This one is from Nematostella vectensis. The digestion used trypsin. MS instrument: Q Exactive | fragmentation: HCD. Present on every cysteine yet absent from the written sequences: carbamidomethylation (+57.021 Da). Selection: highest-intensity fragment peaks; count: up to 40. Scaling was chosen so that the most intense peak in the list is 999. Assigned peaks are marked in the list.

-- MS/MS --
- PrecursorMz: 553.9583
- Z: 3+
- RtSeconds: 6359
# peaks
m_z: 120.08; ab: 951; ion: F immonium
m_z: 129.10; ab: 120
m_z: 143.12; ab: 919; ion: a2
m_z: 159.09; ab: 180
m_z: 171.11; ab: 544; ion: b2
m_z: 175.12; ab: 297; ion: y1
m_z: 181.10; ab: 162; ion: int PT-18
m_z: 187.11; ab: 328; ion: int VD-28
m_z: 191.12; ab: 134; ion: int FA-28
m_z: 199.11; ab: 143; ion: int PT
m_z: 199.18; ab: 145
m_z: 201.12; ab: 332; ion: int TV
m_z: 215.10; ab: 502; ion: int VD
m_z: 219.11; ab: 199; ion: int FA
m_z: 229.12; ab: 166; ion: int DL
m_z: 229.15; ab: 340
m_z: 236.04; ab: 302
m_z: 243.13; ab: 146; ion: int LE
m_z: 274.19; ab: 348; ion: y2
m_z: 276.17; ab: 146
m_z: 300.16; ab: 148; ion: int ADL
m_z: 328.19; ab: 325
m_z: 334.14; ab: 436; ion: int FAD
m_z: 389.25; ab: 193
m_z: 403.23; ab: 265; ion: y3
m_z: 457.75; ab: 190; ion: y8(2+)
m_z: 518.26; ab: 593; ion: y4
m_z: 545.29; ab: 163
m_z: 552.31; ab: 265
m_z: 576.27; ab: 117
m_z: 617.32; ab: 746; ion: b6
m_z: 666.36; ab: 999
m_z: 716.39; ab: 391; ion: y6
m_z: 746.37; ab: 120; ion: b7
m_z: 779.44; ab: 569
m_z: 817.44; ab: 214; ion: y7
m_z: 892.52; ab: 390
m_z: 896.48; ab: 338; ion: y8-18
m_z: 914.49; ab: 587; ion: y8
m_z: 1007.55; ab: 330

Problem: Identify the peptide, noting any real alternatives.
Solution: AVFADLEPTVVDEVR
Confidence in the match: near certain

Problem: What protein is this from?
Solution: Tubulin alpha chain (NEMVEDRAFT_v1g235000, A7S699), residues 65 to 79.

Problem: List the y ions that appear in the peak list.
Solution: y1, y2, y3, y4, y6, y7 and y8.